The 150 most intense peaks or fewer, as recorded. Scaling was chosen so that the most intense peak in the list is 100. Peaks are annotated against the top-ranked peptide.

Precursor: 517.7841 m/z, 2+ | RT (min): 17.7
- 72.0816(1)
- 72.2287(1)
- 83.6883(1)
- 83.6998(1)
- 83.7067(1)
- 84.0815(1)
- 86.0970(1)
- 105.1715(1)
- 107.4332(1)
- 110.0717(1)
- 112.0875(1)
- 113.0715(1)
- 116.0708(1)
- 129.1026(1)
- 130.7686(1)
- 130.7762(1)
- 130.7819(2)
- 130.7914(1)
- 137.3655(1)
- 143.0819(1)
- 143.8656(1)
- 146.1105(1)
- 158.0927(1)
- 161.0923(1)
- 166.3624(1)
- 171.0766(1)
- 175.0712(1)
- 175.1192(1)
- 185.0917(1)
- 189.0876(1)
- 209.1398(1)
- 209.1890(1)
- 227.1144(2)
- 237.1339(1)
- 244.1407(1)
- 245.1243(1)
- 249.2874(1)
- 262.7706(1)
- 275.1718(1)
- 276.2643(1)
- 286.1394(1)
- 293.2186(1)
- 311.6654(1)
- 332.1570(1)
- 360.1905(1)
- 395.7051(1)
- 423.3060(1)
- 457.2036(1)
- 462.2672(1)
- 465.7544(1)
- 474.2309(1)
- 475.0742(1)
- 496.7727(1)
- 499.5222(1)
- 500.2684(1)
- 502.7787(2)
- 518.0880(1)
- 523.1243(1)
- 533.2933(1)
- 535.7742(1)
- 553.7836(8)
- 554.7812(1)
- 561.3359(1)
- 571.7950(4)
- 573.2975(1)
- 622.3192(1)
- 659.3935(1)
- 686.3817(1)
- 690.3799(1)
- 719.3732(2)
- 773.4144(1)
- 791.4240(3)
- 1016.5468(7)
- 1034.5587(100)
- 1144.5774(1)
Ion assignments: 72.0816 -> V immonium | 86.0970 -> L/I immonium | 112.0875 -> R-NH3 immonium | 158.0927 -> y1-NH3 | 175.1192 -> y1 | 227.1144 -> b2-NH3 | 244.1407 -> b2 | 245.1243 -> y2-NH3 | 332.1570 -> y3-NH3 | 457.2036 -> b4-NH3 | 462.2672 -> y4 | 465.7544 -> y8-NH3++ | 474.2309 -> b4 | 561.3359 -> y5 | 573.2975 -> b5 | 686.3817 -> b6 | 690.3799 -> y6 | 773.4144 -> b7 | 791.4240 -> y7 | 1034.5587 -> p
Match: SRTEVISSR, 90%
PTMs: none | Monoisotopic mass: 1033.5516 Da | Precursor error: +2.0 ppm | Explained intensity: 71% | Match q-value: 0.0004 | Organism: Homo sapiens

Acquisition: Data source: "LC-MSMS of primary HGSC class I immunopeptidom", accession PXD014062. Species sampled: Homo sapiens. Tumor homogenized in CHAPS lysis buffer; MHC class I peptides immunoprecipitated with W6/32 antibody beads, dried; nano-LC C18 56-min gradient on Q Exactive HF, data-dependent top-20 MS/MS. The sample: material: ovarian tumor tissue; clinical group: high-grade serous ovarian carcinoma; extract: MHC class I immunoprecipitated peptides (W6/32). Measurement was carried out with no protease digestion. Source instrument: Q Exactive HF.